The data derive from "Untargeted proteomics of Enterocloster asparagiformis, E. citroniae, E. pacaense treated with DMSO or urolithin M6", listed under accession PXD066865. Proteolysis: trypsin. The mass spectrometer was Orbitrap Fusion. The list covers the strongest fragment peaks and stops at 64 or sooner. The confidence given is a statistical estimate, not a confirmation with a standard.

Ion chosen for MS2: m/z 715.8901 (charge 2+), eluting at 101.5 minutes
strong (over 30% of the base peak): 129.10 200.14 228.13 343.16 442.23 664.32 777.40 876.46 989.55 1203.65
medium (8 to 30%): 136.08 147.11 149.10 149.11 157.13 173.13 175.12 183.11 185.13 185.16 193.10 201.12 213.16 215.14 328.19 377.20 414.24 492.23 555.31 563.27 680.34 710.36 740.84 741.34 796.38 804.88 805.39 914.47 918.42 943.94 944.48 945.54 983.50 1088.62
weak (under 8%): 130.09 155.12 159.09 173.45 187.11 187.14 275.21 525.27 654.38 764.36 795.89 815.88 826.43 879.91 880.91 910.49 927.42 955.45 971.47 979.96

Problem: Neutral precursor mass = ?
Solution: That works out to 1429.766 Da: (m/z − 1.00728) × 2.

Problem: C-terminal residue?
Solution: Lysine, K.

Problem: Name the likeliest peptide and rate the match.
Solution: NIDVIVITADTEK
Confidence in the match: 99%

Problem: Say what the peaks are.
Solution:
y1: 147.11
y3: 377.20
y4: 492.23
y5: 563.27
y6: 664.32
y7: 777.40
y8: 876.46
y9: 989.55
y10: 1088.62
y11: 1203.65
b2: 228.13
b3: 343.16
b4: 442.23
b5: 555.31
b6: 654.38
y1-H2O: 129.10
y1-NH3: 130.09
a2: 200.14
a4: 414.24
int. VI-CO: 185.16
int. IT-CO: 187.14
int. VI: 213.16
int. IT: 215.14
int. IDV: 328.19